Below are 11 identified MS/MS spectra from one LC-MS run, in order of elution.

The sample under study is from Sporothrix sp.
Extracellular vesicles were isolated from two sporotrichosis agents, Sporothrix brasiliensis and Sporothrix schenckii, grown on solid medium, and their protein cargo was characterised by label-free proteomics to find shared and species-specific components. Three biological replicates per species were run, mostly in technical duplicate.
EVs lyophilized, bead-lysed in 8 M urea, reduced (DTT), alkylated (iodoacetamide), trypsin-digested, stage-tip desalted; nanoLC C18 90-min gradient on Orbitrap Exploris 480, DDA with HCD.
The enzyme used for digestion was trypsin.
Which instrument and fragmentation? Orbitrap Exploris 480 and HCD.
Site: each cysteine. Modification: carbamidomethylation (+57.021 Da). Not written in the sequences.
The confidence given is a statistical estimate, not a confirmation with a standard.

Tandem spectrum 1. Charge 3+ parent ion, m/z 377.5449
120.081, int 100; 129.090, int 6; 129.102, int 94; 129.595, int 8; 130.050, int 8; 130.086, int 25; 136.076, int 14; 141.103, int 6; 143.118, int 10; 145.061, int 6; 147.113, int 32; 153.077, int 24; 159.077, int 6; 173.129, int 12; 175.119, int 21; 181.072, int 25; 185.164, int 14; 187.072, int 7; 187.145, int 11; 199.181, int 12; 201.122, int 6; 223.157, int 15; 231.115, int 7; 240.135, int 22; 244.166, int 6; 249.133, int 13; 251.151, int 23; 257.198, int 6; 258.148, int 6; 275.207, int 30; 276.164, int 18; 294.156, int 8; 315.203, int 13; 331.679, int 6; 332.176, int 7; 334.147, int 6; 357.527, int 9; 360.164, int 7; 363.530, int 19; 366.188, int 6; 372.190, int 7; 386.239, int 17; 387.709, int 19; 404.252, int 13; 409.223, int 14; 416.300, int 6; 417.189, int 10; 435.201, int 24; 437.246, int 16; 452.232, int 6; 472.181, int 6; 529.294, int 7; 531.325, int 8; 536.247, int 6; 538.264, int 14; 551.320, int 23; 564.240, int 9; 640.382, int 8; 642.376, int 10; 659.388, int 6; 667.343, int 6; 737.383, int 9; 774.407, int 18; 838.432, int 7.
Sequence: GSLVDQDKLR (prob. 90%)
Modifications: none; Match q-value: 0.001; Order not fixed by the main ion series: G1-S2, K8-L9
Peak labels: 175.119 y1; 416.300 y3; 531.325 y4; 659.388 y5; 774.407 y6; 387.709 y6(2+); 437.246 y7(2+); 145.061 b2; 258.148 b3; 240.135 b3-H2O

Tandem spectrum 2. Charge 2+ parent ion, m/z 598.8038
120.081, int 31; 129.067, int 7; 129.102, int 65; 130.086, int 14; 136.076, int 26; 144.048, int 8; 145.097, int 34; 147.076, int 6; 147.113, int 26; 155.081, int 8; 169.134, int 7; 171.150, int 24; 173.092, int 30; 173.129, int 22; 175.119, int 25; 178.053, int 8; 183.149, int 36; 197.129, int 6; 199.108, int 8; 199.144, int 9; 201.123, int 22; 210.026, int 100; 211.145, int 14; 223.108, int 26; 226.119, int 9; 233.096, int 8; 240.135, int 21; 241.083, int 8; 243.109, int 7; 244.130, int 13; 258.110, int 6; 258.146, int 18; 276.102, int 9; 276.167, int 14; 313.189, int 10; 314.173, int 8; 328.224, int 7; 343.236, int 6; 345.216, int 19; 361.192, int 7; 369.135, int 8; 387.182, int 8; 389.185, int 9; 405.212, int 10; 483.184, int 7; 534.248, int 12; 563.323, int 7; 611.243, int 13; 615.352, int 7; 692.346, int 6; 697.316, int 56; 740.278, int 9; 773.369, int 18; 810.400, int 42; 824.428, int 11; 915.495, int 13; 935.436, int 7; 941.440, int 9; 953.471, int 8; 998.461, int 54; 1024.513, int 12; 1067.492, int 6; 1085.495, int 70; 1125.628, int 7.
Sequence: TAAECIQYLK (prob. 90%)
Modifications: only the fixed ones; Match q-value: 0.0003; Order not fixed by the main ion series: T1-A2, C5-L9
Peak labels: 147.113 y1; 824.428 y6; 953.471 y7; 1024.513 y8; 173.092 b2; 244.130 b3; 129.102 y1-H2O; 130.086 y1-NH3; 155.081 b2-H2O; 226.119 b3-H2O; 145.097 a2; 136.076 imm Y

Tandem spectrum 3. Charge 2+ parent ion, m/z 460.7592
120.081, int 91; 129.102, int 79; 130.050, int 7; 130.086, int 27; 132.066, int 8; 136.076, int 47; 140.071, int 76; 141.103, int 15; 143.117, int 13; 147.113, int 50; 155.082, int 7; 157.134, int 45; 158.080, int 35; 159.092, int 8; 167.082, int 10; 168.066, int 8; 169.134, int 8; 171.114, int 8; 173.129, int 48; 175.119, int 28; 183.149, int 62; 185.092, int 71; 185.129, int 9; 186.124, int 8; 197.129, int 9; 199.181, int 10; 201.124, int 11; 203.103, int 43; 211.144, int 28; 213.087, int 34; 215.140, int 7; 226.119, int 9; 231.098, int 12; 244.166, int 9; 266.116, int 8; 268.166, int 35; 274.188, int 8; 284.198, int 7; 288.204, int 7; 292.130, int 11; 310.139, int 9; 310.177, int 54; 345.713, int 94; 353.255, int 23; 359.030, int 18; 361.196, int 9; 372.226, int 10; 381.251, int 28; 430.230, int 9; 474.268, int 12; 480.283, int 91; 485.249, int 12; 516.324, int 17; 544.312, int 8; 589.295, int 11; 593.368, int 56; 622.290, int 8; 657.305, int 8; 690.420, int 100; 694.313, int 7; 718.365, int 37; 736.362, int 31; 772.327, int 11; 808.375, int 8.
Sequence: ETPLGLYK (prob. 99%)
Modifications: none; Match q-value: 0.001; Order not fixed by the main ion series: E1-T2, G5-L6
Peak labels: 147.113 y1; 310.177 y2; 480.283 y4; 593.368 y5; 690.420 y6; 345.713 y6(2+); 231.098 b2; 129.102 y1-H2O; 130.086 y1-NH3; 213.087 b2-H2O; 310.139 b3-H2O; 203.103 a2; 268.166 internal-PLG; 284.198 internal-LGL; 381.251 internal-PLGL; 544.312 internal-PLGLY; 136.076 imm Y

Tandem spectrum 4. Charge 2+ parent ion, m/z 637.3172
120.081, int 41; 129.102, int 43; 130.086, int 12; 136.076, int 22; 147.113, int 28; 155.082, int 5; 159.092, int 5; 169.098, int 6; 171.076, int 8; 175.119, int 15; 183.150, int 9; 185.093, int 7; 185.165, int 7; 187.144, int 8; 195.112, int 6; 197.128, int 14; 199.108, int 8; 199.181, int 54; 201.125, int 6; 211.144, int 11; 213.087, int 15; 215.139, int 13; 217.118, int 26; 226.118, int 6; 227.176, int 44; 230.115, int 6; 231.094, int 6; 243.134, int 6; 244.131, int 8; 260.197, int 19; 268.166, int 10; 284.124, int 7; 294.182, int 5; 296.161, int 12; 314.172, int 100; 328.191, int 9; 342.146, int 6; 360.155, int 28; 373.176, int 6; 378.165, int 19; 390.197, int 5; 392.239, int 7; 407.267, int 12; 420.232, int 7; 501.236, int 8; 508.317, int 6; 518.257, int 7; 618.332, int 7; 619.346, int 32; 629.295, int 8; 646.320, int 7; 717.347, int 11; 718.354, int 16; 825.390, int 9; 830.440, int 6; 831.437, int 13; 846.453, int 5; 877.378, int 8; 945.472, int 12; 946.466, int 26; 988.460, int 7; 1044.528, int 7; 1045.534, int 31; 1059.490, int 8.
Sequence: LTAYCTAQAFK (prob. 99%)
Modifications: only the fixed ones; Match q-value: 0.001; Order not fixed by the main ion series: L1-T2, C5-A9
Peak labels: 147.113 y1; 294.182 y2; 825.390 y7; 988.460 y8; 1059.490 y9; 215.139 b2; 129.102 y1-H2O; 130.086 y1-NH3; 197.128 b2-H2O; 268.166 b3-H2O; 187.144 a2; 120.081 imm F; 136.076 imm Y
Another precursor seems to contribute: ILVDLAQQQDK/2 at m/z 635.86, with 227.176 b2; 390.197 y3; 518.257 y4; 646.320 y5; 830.440 y7; 1044.528 y9

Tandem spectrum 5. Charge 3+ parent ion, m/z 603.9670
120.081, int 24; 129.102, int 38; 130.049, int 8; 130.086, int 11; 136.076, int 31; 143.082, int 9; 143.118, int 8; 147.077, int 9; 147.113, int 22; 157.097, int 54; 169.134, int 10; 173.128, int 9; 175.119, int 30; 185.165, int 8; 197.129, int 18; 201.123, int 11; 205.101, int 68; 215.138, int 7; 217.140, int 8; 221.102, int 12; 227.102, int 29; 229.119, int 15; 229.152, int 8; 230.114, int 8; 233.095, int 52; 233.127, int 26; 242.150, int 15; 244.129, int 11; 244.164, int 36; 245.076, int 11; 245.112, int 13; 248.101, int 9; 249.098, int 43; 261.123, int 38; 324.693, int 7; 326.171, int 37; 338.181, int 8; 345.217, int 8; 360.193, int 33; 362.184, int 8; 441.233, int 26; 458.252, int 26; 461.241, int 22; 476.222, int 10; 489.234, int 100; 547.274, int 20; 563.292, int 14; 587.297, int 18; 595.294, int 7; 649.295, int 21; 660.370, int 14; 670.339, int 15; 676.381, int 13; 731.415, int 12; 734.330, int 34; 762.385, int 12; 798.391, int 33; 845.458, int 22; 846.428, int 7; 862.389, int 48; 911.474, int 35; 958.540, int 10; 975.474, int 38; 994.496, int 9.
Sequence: LSHPAGIQDEIDQCVK (prob. 90%)
Modifications: only the fixed ones; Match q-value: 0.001; Order not fixed by the main ion series: L1-S2, P4-G6, Q8-E10, D12-V15
Peak labels: 147.113 y1; 649.295 y5; 762.385 y6; 201.123 b2; 338.181 b3; 563.292 b6; 676.381 b7; 129.102 y1-H2O; 130.086 y1-NH3; 229.152 y2-NH3; 173.128 a2

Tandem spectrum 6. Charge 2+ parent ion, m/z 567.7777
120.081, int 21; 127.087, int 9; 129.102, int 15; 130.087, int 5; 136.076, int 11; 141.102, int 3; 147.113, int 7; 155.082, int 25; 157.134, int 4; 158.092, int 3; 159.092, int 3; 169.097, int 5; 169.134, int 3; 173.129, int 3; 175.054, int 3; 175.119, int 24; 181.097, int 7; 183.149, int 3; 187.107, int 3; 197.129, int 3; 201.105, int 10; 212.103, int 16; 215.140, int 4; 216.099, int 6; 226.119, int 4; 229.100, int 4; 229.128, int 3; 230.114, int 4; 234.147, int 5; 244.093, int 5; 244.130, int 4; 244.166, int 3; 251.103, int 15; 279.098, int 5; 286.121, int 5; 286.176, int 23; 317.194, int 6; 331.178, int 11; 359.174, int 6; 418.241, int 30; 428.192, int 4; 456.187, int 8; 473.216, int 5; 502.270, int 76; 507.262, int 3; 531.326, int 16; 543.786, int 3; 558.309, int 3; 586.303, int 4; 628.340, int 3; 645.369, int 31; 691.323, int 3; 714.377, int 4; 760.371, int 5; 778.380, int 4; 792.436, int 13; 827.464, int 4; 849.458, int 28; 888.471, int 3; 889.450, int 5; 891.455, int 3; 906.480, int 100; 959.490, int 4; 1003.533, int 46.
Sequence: NELDM[Oxidation]LVER (prob. 90%)
Modifications: oxidation on M5; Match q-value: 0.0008; Order not fixed by the main ion series: N1-E2, D4-E8
Peak labels: 175.119 y1; 778.380 y6; 891.455 y7; 244.093 b2; 158.092 y1-NH3; 714.377 y6-CH4SO; 760.371 y6-H2O; 827.464 y7-CH4SO; 216.099 a2
Another precursor seems to contribute: MPGGFNITAAR/2 at m/z 567.79, with 229.100 b2; 286.121 b3; 317.194 y3; 418.241 y4; 531.326 y5; 645.369 y6; 792.436 y7; 849.458 y8; 906.480 y9; 1003.533 y10

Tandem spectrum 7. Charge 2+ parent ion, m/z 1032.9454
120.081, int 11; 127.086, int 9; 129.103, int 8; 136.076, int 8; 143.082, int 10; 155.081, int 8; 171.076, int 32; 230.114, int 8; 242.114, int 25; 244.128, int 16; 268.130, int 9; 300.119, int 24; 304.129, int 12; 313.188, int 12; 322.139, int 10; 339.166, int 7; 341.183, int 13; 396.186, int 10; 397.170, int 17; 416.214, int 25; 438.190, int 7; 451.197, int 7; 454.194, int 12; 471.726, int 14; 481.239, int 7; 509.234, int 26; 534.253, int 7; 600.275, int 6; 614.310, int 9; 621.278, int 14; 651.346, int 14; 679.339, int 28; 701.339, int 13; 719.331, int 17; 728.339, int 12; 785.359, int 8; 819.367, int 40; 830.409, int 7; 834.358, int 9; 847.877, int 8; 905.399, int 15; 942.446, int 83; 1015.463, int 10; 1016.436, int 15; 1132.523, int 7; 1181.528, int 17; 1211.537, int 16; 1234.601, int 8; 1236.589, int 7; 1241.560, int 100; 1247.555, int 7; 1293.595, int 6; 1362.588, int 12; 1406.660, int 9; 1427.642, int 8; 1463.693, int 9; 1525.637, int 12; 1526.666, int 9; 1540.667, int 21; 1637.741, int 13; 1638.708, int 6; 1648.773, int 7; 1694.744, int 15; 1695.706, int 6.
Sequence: GYTFAYDDVQADGGADQSGK (prob. 90%)
Modifications: none; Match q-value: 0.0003; Order not fixed by the main ion series: G1-T3, F4-A5, V9-Q10, G13-A15, D16-K20
Peak labels: 534.253 y5; 719.331 y8; 834.358 y9; 905.399 y10; 1132.523 y12; 1247.555 y13; 1362.588 y14; 1525.637 y15; 322.139 b3; 129.103 y1-H2O; 1016.436 y11-NH3; 304.129 b3-H2O; 451.197 b4-H2O; 120.081 imm F; 136.076 imm Y

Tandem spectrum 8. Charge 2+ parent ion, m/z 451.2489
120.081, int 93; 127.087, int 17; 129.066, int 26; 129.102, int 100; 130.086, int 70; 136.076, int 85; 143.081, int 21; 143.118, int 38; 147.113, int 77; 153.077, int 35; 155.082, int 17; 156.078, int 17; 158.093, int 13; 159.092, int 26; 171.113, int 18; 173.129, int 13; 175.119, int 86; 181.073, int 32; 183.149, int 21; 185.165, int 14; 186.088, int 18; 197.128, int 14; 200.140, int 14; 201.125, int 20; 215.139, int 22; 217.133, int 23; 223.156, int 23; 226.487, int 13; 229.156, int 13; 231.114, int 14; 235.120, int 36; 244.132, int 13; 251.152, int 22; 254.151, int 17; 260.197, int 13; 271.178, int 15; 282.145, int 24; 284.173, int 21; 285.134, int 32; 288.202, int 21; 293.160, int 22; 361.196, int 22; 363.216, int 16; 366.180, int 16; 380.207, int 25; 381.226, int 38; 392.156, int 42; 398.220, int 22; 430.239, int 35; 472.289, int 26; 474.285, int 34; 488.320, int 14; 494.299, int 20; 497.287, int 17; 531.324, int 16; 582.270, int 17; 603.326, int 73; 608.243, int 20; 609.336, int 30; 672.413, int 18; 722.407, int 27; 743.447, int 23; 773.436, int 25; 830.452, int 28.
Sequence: AGGLEIWR (prob. 99%)
Modifications: none; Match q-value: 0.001; Order not fixed by the main ion series: none
Peak labels: 175.119 y1; 361.196 y2; 474.285 y3; 603.326 y4; 773.436 y6; 830.452 y7; 129.066 b2; 186.088 b3; 293.160 y4-H2O(2+); 158.093 a3; 159.092 imm W

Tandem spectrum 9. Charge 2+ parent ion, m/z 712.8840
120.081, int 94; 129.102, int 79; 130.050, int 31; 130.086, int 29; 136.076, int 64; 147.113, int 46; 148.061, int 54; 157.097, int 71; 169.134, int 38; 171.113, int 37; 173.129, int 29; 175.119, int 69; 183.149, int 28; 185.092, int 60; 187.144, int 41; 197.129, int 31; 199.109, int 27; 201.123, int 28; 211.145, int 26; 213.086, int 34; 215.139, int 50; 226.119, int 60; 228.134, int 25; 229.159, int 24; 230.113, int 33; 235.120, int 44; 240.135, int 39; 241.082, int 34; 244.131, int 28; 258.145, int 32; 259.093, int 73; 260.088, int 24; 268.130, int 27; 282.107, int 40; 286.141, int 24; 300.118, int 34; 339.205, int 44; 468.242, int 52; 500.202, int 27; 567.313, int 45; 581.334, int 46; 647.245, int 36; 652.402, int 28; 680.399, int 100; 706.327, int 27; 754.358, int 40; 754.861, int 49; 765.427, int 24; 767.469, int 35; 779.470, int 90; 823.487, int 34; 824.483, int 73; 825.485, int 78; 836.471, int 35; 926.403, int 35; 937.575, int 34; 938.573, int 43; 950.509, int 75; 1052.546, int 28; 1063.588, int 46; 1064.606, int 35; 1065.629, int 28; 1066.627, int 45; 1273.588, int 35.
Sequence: M[Oxidation]TLLNANYLLSR (prob. 90%)
Modifications: oxidation on M1; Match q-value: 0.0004; Order not fixed by the main ion series: M1-L3, N7-S11
Peak labels: 175.119 y1; 765.427 y6; 836.471 y7; 950.509 y8; 1063.588 y9; 185.092 b2-CH4SO; 136.076 imm Y

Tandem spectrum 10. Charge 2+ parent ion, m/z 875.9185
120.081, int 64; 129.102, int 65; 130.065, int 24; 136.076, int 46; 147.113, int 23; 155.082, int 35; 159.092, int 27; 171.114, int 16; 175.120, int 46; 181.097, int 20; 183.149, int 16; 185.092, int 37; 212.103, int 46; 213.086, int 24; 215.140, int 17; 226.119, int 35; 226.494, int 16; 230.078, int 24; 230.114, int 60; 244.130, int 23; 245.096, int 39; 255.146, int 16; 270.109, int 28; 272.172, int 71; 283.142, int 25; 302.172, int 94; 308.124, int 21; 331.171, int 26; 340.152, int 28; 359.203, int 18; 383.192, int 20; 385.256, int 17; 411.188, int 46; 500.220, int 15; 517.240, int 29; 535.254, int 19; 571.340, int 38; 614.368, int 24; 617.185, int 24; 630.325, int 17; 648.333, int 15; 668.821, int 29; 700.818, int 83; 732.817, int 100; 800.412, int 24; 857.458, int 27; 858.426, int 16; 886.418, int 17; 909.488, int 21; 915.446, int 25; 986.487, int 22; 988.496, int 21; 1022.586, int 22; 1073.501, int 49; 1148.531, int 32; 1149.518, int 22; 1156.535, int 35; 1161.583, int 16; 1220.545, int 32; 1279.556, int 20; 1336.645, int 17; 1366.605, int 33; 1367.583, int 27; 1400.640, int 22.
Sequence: LGLTSMCMQDSPVGVR (prob. 90%)
Modifications: only the fixed ones; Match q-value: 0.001; Order not fixed by the main ion series: L1-G2, L3-T4, Q9-D10, S11-V15
Peak labels: 175.120 y1; 614.368 y6; 857.458 y8; 988.496 y9; 1148.531 y10; 1279.556 y11; 1366.605 y12; 171.114 b2

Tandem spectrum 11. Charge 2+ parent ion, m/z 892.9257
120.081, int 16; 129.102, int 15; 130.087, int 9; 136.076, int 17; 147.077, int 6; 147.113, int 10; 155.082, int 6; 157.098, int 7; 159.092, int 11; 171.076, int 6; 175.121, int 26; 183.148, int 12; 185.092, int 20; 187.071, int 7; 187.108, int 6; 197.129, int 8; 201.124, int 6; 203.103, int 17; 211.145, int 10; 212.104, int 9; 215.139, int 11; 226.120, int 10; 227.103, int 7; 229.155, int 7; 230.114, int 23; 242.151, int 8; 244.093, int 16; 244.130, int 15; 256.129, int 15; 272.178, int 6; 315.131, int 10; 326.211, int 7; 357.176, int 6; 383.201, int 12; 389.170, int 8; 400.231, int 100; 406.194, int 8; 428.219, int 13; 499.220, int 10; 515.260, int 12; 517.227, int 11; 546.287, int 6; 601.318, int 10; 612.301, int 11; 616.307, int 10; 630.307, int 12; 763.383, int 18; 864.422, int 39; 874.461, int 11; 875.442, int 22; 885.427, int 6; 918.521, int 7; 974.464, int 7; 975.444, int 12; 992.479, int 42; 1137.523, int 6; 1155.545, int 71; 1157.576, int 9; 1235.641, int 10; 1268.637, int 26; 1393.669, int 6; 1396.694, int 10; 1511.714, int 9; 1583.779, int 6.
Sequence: TTADQLYQTFTDPQR (prob. 99%)
Modifications: none; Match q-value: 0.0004; Order not fixed by the main ion series: P13-Q14
Peak labels: 175.121 y1; 400.231 y3; 515.260 y4; 616.307 y5; 763.383 y6; 864.422 y7; 992.479 y8; 1155.545 y9; 1268.637 y10; 1396.694 y11; 1511.714 y12; 203.103 b2; 389.170 b4; 517.227 b5; 630.307 b6; 383.201 y3-NH3; 974.464 y8-H2O; 975.444 y8-NH3; 1137.523 y9-H2O; 185.092 b2-H2O; 256.129 b3-H2O; 499.220 b5-H2O; 612.301 b6-H2O; 187.071 internal-AD; 212.104 internal-QT-H2O; 226.120 internal-PQ; 230.114 internal-QT; 242.151 internal-QL; 244.093 internal-DQ; 315.131 internal-ADQ; 357.176 internal-DQL; 120.081 imm F; 136.076 imm Y